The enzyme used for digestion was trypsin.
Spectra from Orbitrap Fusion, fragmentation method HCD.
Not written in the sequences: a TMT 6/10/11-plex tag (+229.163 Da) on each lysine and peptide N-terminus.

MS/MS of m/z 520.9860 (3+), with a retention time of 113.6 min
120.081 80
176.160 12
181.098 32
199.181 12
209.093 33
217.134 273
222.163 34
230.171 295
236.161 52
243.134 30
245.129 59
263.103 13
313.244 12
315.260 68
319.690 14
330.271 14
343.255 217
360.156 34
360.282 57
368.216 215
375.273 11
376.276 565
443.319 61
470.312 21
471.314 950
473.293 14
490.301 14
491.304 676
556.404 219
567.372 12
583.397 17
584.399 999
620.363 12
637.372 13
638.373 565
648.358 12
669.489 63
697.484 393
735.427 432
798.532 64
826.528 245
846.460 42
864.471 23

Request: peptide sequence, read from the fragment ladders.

At charge 3+, a precursor m/z of 520.9860 gives a neutral mass of 1559.936 Da.

Here is the y series, read from the C-terminus and starting from water plus a proton (19.018):
y1 376.276: +357.258 = K(+229.16)
y2 491.304: +115.028 = D
y3 638.373: +147.069 = F
y4 735.427: +97.054 = P
y5 864.471: +129.044 = E
Subtracting the last y ion from MH+: 696.47 = an unresolved gap

b series, read from the N-terminus, starting from a proton (1.007):
b1 343.255: +342.248 = L/I with the terminal +229.16
b2 471.314: +128.059 = Q
b3 584.399: +113.085 = L/I
b4 697.484: +113.085 = L/I
b5 826.528: +129.044 = E

Assigned peptide LQLLEPFDK, theoretical mass 1559.933 Da. The masses do not tell L from I, so that choice is not read from the ladders.

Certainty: 99%
Peak assignments: 376.276 -> y1+; 491.304 -> y2+; 638.373 -> y3+; 319.690 -> y3++; 735.427 -> y4+; 368.216 -> y4++; 864.471 -> y5+; 343.255 -> b1+; 471.314 -> b2+; 584.399 -> b3+; 697.484 -> b4+; 826.528 -> b5+; 473.293 -> y2-H2O+; 620.363 -> y3-H2O+; 846.460 -> y5-H2O+; 567.372 -> b3-NH3+; 315.260 -> a1+; 443.319 -> a2+; 556.404 -> a3+; 669.489 -> a4+; 798.532 -> a5+; 217.134 -> internal PF-CO; 243.134 -> internal LE; 245.129 -> internal PF; 263.103 -> internal FD; 360.156 -> internal PFD; 120.081 -> imm F; 230.171 -> tag ion